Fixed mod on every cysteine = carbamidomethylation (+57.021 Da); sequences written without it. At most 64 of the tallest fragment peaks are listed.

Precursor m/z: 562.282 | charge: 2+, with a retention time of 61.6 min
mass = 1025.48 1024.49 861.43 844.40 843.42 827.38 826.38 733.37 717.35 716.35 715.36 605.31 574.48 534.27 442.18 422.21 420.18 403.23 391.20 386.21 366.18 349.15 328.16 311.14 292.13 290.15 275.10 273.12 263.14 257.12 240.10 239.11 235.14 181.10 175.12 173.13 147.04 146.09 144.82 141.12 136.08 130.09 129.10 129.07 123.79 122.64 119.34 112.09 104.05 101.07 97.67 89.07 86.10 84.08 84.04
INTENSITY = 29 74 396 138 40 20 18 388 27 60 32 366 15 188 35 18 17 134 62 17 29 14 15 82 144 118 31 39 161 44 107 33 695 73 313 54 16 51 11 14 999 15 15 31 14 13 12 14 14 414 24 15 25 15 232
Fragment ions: 136.08 = immonium Y, 235.14 = a2, 101.07 = immonium Q, 861.43 = y7, 733.37 = y6, 605.31 = y5, 175.12 = y1, 84.04 = immonium Q-NH3, 534.27 = y4, 263.14 = b2, 292.13 = int(YQ), 844.40 = y7-NH3, 403.23 = y3, 290.15 = y2, 1024.49 = y8, 391.20 = b3, 257.12 = int(QQ), 843.42 = y7-H2O, 273.12 = y2-NH3, 715.36 = y6-H2O, 86.10 = immonium L/I, 422.21 = y7-H2O 2+, 328.16 = int(QQA), 112.09 = immonium R-NH3, 104.05 = immonium M
Best hit: VYQQAMLDR - 99%
Modifications: none | Calculated mass: 1122.5492 Da | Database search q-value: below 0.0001 | Species: Leishmania tarentolae | Neutral mass: 1122.549 Da | Order not fixed by the main ion series: none

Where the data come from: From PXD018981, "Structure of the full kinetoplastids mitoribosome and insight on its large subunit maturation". Species listed for the study: Leishmania tarentolae and Trypanosoma cruzi cruzi. Peptides were produced with trypsin as the protease. Instrument | Q Exactive.